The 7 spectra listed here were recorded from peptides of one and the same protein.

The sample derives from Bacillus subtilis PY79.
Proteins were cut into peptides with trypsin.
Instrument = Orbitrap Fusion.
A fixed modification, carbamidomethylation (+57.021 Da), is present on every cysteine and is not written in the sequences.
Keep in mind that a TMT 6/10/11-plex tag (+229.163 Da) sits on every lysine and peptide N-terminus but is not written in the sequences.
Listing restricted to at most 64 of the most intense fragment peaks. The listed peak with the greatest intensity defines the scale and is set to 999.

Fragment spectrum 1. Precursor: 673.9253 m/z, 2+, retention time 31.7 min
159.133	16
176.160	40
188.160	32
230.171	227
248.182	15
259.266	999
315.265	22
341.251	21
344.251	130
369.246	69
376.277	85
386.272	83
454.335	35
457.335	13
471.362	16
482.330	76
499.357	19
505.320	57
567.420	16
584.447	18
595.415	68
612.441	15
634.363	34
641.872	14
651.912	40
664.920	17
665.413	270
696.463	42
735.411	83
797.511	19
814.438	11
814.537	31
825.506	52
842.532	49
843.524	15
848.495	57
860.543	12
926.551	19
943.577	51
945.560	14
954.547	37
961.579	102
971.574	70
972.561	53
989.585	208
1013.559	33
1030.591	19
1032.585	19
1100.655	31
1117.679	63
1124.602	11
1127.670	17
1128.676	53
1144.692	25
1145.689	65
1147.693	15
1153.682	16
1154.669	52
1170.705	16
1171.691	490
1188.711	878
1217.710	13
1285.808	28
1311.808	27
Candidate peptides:
1. RLITEEK (99%)
Fragment ions:
- cleaved tag, 230.171
- y1, 376.277
- b1, 386.272
- a2, 471.362
- b2-NH3, 482.330
- b2, 499.357
- y2, 505.320
- a3, 584.447
- b3-NH3, 595.415
- b3, 612.441
- y3, 634.363
- p-H2O++, 664.920
- p-NH3++, 665.413
- b4-NH3, 696.463
- y4, 735.411
- a5, 814.537
- b5-NH3, 825.506
- b5, 842.532
- y5, 848.495
- y6-H2O, 943.577
- b6-NH3, 954.547
- y6, 961.579
- b6, 971.574

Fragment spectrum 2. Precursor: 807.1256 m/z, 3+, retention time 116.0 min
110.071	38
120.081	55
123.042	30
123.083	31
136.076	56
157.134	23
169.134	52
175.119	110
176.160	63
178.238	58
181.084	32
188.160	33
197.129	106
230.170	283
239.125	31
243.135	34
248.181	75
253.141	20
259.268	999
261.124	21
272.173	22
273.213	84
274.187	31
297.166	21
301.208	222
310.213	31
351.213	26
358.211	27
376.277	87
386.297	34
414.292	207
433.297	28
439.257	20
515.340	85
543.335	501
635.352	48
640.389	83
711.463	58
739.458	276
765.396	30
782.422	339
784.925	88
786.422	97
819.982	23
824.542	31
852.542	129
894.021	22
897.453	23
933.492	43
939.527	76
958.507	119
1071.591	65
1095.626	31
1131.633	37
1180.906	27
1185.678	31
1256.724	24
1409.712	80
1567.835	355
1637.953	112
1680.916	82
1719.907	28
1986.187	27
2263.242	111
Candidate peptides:
1. ALEPVIPSEKDFPYTVR (99%)
Fragment ions:
- F immonium, 120.081
- Y immonium, 136.076
- internal PV-CO, 169.134
- y1, 175.119
- internal PV, 197.129
- cleaved tag, 230.170
- internal LE, 243.135
- internal PY, 261.124
- a1, 273.213
- y2, 274.187
- b1, 301.208
- internal PVI, 310.213
- y3-NH3, 358.211
- a2, 386.297
- b2, 414.292
- internal LEPV, 439.257
- a3, 515.340
- b3, 543.335
- y5, 635.352
- b4, 640.389
- a5, 711.463
- b5, 739.458
- y6-NH3, 765.396
- y6, 782.422
- internal PSEKD, 786.422
- a6, 824.542
- b6, 852.542
- y7, 897.453
- internal PSEKDF, 933.492
- y11, 1567.835
- b11, 1637.953
- y12, 1680.916

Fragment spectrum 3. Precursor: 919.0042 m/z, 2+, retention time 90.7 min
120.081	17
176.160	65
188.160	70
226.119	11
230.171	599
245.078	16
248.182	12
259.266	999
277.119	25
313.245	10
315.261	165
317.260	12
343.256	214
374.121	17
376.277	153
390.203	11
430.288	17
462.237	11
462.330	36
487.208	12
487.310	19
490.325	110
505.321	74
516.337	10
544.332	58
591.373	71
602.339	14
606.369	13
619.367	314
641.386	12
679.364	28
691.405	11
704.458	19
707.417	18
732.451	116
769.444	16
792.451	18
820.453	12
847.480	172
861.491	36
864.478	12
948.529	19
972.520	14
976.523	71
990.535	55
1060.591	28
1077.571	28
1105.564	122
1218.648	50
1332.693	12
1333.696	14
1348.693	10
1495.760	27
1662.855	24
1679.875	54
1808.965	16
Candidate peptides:
1. LFEIDEELNEK (99%)
Fragment ions:
- F immonium, 120.081
- cleaved tag, 230.171
- internal DE, 245.078
- internal FE, 277.119
- a1, 315.261
- b1, 343.256
- internal DEE, 374.121
- y1, 376.277
- internal FEI, 390.203
- a2, 462.330
- internal EIDE, 487.208
- y2-H2O, 487.310
- b2, 490.325
- y2, 505.321
- a3, 591.373
- y3-NH3, 602.339
- b3, 619.367
- a4, 704.458
- b4, 732.451
- b5, 847.480
- y5, 861.491
- a6, 948.529
- y6-H2O, 972.520
- b6, 976.523
- y6, 990.535
- a7, 1077.571
- b7, 1105.564
- b8, 1218.648
- b9, 1332.693
- b9 isotope, 1333.696

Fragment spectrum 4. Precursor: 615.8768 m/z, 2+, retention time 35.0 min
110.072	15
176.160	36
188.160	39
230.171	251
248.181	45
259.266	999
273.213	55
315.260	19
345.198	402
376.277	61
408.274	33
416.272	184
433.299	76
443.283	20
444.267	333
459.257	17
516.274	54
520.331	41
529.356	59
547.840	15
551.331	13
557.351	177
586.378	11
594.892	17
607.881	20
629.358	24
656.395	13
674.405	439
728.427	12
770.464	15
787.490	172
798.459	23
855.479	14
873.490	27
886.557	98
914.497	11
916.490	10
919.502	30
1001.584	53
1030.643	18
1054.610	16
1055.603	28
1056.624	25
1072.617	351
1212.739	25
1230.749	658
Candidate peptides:
1. DVIGPSGK (99%)
Fragment ions:
- cleaved tag, 230.171
- b1, 345.198
- y1, 376.277
- a2, 416.272
- y2, 433.299
- b2, 444.267
- y3, 520.331
- a3, 529.356
- b3, 557.351
- y5-H2O, 656.395
- y5, 674.405
- y6-NH3, 770.464
- y6, 787.490
- b6, 798.459
- b7, 855.479
- y7, 886.557
- p, 1230.749

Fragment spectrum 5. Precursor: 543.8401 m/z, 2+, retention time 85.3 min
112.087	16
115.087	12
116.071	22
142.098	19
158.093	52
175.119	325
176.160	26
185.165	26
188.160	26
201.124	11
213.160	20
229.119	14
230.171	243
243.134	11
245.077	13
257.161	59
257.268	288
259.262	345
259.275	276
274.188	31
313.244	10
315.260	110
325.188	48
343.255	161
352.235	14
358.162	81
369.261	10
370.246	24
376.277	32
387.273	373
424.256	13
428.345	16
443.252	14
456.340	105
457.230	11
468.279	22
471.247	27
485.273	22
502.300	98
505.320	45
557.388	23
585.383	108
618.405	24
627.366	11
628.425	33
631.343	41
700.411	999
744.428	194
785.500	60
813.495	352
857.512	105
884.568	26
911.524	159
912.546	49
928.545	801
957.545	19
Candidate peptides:
1. IIEDLVR (99%)
Fragment ions:
- R-NH3 immonium, 112.087
- y1-NH3, 158.093
- y1, 175.119
- internal LV-CO, 185.165
- internal DL-CO, 201.124
- internal LV, 213.160
- internal DL, 229.119
- cleaved tag, 230.171
- internal IE, 243.134
- internal ED, 245.077
- y2-NH3, 257.161
- y2, 274.188
- a1, 315.260
- b1, 343.255
- internal IED, 358.162
- y3-H2O, 369.261
- y3-NH3, 370.246
- y3, 387.273
- a2, 428.345
- b2, 456.340
- internal EDLV, 457.230
- internal IEDL, 471.247
- y4-NH3, 485.273
- y4, 502.300
- a3, 557.388
- b3, 585.383
- y5, 631.343
- b4, 700.411
- y6, 744.428
- a5, 785.500
- b5, 813.495

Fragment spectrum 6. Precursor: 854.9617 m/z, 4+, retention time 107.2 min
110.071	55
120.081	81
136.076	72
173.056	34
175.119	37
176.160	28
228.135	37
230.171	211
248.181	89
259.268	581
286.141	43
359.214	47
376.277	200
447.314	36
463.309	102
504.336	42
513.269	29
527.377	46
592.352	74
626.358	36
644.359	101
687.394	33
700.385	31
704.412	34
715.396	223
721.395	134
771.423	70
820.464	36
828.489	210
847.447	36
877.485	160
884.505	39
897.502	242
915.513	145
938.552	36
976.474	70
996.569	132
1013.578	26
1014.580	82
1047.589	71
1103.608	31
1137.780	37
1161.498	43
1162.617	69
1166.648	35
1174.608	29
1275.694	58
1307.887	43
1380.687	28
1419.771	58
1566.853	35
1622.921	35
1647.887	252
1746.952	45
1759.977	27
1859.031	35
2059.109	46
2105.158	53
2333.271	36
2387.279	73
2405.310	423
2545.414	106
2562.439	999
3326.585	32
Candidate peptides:
1. GQTQALSVCTLGALGDVQILDGLGVEESK (99%)
Fragment ions:
- internal GLG, 228.135
- cleaved tag, 230.171
- internal LGD, 286.141
- y1, 376.277
- y2, 463.309
- y3, 592.352
- b4, 644.359
- b5, 715.396
- y4, 721.395
- y5, 820.464
- y6, 877.485
- b7-H2O, 897.502
- b7, 915.513
- b8-H2O, 996.569
- b8, 1014.580
- y8, 1047.589
- y9, 1162.617
- b9, 1174.608
- y10, 1275.694

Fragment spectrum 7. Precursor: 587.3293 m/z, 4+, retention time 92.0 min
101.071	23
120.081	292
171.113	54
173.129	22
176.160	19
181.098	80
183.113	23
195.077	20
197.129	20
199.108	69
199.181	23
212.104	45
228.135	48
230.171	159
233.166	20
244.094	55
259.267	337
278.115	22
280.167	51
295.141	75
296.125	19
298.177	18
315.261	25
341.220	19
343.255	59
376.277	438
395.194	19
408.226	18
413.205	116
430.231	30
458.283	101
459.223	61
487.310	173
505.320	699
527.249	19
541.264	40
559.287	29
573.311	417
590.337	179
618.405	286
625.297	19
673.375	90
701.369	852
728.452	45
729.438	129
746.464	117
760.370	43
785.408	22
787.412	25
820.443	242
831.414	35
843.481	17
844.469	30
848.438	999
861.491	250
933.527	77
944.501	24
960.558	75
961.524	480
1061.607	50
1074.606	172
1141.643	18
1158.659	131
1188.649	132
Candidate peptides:
1. IDDQFIINPTVDQLEK (99%)
Fragment ions:
- Q immonium, 101.071
- F immonium, 120.081
- internal PT-CO, 171.113
- internal PT-H2O, 181.098
- internal PT, 199.108
- internal NP, 212.104
- internal IN, 228.135
- cleaved tag, 230.171
- internal DQ, 244.094
- internal PTV-H2O, 280.167
- internal PTV, 298.177
- a1, 315.261
- internal IIN, 341.220
- b1, 343.255
- y1, 376.277
- internal PTVD, 413.205
- b2, 458.283
- y2-H2O, 487.310
- y2, 505.320
- internal PTVDQ, 541.264
- b3, 573.311
- y3, 618.405
- a4, 673.375
- b4, 701.369
- y4-H2O, 728.452
- y4-NH3, 729.438
- y4, 746.464
- a5, 820.443
- b5-NH3, 831.414
- y5-H2O, 843.481
- y5-NH3, 844.469
- b5, 848.438
- y5, 861.491
- a6, 933.527
- b6-NH3, 944.501
- y6, 960.558
- b6, 961.524
- y7, 1061.607
- b7, 1074.606
- y8-NH3, 1141.643
- y8, 1158.659
- b8, 1188.649

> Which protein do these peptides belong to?
Polyribonucleotide nucleotidyltransferase (pnp, P50849).

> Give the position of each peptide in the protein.
IDDQFIINPTVDQLEK (157-172), LFEIDEELNEK (235-245), RLITEEK (308-314), GQTQALSVCTLGALGDVQILDGLGVEESK (347-375), ALEPVIPSEKDFPYTVR (411-427), DVIGPSGK (568-575), IIEDLVR (612-618).

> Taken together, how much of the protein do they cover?
Residues covered: 95; residues in the protein: 705; coverage: 13%.